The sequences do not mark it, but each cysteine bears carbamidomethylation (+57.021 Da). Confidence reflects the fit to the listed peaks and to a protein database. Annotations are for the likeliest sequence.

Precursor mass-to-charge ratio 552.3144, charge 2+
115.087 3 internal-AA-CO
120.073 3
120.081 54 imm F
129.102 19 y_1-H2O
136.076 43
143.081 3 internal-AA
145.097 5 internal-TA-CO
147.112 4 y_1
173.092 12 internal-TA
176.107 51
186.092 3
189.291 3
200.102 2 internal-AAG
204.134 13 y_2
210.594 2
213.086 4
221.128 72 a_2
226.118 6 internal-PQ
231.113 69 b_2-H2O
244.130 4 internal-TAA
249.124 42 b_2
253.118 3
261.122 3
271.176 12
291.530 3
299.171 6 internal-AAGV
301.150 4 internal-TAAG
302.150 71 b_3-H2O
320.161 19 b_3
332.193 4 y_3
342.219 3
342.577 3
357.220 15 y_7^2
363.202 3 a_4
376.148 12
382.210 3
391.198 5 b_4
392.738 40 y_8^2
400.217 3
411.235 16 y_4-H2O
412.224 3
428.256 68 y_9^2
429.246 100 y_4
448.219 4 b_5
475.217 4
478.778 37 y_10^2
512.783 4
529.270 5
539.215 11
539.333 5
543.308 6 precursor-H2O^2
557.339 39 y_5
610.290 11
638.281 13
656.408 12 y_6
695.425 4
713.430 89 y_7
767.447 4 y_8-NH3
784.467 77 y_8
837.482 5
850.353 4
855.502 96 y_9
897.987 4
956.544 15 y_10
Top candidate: FTAAGVKPQGK
Confidence: 99%
Elemental formula: C50H82N14O14
Error: +0.7 ppm
Share of listed intensity explained: 82%
Bonds covered: 10 of 10
From protein: Bifunctional polynucleotide phosphatase/kinase (PNKP, Q96T60)
Residues: 156-166
Neutral mass: 1102.614 Da
Order not shown by the fragments: none

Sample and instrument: organism=Homo sapiens. Fragmented using HCD.